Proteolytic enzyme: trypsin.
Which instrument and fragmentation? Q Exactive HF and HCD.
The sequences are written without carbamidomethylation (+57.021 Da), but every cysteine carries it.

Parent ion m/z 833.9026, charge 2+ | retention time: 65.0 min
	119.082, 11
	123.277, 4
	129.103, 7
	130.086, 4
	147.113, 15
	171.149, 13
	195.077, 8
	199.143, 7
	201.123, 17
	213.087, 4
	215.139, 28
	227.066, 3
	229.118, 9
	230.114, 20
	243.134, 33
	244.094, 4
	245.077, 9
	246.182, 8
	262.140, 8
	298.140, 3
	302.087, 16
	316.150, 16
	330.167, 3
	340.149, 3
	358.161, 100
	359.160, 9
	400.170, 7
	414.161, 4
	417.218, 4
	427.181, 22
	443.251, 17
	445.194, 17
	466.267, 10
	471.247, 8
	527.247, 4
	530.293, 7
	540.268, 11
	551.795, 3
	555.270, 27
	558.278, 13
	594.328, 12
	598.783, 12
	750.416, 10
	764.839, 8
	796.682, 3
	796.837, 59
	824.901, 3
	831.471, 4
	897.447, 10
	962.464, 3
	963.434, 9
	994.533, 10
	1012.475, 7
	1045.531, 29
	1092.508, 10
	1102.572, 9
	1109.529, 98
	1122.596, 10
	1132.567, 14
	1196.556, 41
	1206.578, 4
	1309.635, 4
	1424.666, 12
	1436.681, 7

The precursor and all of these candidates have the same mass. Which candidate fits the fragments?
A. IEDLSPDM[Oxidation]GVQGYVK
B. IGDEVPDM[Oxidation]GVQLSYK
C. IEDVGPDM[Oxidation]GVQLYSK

(A)
A count of matched b and y ions gives 17 for A, 2 for B and 6 for C.

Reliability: 0.99
Explained peaks:
mz,ion
129.103,y1-H2O
130.086,y1-NH3
147.113,y1
201.123,int(LS)
213.087,int(PD)
215.139,a2
227.066,int(ED-H2O)
229.118,int(DL)
243.134,b2
245.077,int(ED)
246.182,y2
298.140,int(DLS-H2O)
316.150,int(DLS)
330.167,a3
340.149,b3-H2O
358.161,b3
443.251,a4
445.194,int(EDLS)
466.267,y4
471.247,b4
540.268,b5-H2O
555.270,y10++
558.278,b5
594.328,y5
598.783,y11++
750.416,y7
824.901,precursor-H2O++
897.447,y8
1012.475,y9
1045.531,y10-CH4SO
1092.508,y10-NH3
1109.529,y10
1132.567,y11-CH4SO
1196.556,y11
1309.635,y12
1424.666,y13